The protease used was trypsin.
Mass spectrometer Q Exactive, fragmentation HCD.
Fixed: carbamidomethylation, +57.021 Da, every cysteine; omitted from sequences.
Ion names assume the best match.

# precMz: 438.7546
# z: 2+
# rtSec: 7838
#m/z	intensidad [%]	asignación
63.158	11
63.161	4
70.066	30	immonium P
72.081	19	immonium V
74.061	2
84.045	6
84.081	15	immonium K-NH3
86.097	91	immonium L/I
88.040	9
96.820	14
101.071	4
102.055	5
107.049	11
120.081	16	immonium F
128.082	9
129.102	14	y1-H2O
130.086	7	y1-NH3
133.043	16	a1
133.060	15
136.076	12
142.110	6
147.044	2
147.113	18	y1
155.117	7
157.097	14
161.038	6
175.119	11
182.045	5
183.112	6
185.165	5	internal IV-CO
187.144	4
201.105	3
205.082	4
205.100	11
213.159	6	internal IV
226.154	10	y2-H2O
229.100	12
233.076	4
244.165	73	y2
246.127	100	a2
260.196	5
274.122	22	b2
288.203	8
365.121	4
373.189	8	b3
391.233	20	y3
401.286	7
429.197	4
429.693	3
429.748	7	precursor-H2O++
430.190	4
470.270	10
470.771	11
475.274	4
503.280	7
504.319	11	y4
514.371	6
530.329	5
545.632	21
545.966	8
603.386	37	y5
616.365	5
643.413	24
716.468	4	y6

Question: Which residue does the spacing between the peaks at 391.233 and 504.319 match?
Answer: A residue mass of 113.084, that of leucine or isoleucine (L/I), matches the observed gap of 113.086.

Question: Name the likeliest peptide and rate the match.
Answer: CIVLFPK - 0.99

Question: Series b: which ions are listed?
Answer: b2 and b3.

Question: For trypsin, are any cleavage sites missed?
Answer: Missed sites: 0.

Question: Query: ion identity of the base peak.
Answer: Ion a2 is the peak at m/z 246.127: the first 2 residues (CI), charge 1+, minus CO.